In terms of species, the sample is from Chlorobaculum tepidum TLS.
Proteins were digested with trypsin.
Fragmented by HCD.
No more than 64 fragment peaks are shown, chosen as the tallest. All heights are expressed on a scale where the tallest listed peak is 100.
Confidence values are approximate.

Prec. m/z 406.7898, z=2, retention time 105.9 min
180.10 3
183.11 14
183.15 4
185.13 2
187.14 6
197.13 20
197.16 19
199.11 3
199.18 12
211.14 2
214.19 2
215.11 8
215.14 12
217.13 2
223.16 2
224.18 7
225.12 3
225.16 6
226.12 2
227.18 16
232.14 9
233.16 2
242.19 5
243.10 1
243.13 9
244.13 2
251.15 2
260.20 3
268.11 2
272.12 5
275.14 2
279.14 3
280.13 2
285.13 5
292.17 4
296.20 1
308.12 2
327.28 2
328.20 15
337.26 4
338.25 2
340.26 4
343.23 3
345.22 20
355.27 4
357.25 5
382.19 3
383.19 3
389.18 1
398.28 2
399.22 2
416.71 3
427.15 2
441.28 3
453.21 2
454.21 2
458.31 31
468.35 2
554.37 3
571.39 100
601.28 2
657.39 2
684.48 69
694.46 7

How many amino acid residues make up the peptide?
7 residues in total.

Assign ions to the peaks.
232.14: y2, 345.22: y3, 458.31: y4, 571.39: y5, 684.48: y6, 242.19: b2, 355.27: b3, 468.35: b4, 215.11: y2-NH3, 328.20: y3-NH3, 441.28: y4-NH3, 554.37: y5-NH3, 224.18: b2-H2O, 225.16: b2-NH3, 337.26: b3-H2O, 338.25: b3-NH3, 214.19: a2, 327.28: a3, 398.28: parent-NH3 2+, 199.18: int. LL-CO, 227.18: int. LL, 340.26: int. LLI

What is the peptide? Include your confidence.
KLLILGR
Assignment confidence: firm